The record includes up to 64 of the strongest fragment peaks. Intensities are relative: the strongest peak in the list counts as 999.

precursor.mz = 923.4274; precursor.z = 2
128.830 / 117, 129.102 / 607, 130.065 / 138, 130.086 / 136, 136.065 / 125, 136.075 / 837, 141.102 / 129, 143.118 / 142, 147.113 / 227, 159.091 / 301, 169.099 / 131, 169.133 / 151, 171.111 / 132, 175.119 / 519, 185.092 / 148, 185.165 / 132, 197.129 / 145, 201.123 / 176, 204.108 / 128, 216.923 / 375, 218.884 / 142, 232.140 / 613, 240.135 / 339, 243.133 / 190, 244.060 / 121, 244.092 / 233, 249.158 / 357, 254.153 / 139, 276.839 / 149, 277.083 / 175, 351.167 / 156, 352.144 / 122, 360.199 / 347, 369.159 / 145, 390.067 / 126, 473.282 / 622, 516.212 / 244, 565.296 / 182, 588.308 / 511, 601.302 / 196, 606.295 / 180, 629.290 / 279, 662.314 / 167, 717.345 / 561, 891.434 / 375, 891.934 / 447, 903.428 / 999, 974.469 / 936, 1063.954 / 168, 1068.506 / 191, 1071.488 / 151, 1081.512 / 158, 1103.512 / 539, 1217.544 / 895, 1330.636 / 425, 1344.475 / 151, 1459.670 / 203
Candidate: [Gln->pyro-Glu]-QKM[Oxidation]ELNEAWEDLQGR
Certainty: high
Modified residues: cyclisation to pyroglutamate on the N-terminus and oxidation on M3; Theoretical neutral mass: 1844.8363 Da; Error: +2.1 ppm; Explained intensity: 57%; Cleavages seen: 13 of 14; From protein: Spectrin alpha chain, erythrocytic 1 (SPTA1, P02549); Neutral mass: 1844.840 Da; Residues whose order the peaks leave open: Q1-K2
Peak annotations:
128.830 / 117 = none, 129.102 / 607 = none, 130.065 / 138 = none, 130.086 / 136 = none, 136.065 / 125 = none, 136.075 / 837 = none, 141.102 / 129 = none, 143.118 / 142 = none, 147.113 / 227 = none, 159.091 / 301 = W immonium, 169.099 / 131 = none, 169.133 / 151 = none, 171.111 / 132 = none, 175.119 / 519 = y(1), 185.092 / 148 = none, 185.165 / 132 = none, 197.129 / 145 = none, 201.123 / 176 = none, 204.108 / 128 = none, 216.923 / 375 = none, 218.884 / 142 = none, 232.140 / 613 = y(2), 240.135 / 339 = b(2), 243.133 / 190 = internal EL, 244.060 / 121 = none, 244.092 / 233 = internal NE, 249.158 / 357 = none, 254.153 / 139 = none, 276.839 / 149 = none, 277.083 / 175 = internal M[Oxidation]E, 351.167 / 156 = none, 352.144 / 122 = none, 360.199 / 347 = y(3), 369.159 / 145 = b(3)-H2O, 390.067 / 126 = none, 473.282 / 622 = y(4), 516.212 / 244 = b(4), 565.296 / 182 = b(5)-CH4SO, 588.308 / 511 = y(5), 601.302 / 196 = a(5), 606.295 / 180 = none, 629.290 / 279 = b(5), 662.314 / 167 = none, 717.345 / 561 = y(6), 891.434 / 375 = none, 891.934 / 447 = none, 903.428 / 999 = y(7), 974.469 / 936 = y(8), 1063.954 / 168 = none, 1068.506 / 191 = none, 1071.488 / 151 = none, 1081.512 / 158 = none, 1103.512 / 539 = y(9), 1217.544 / 895 = y(10), 1330.636 / 425 = y(11), 1344.475 / 151 = none, 1459.670 / 203 = y(12)

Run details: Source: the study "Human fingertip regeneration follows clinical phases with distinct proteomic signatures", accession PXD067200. Organism of origin: Homo sapiens. Experimental condition: material: wound fluid; clinical group: fingertip amputation wound; treatment: silicone finger cap. The protease used was trypsin. Spectra were acquired on Q Exactive HF.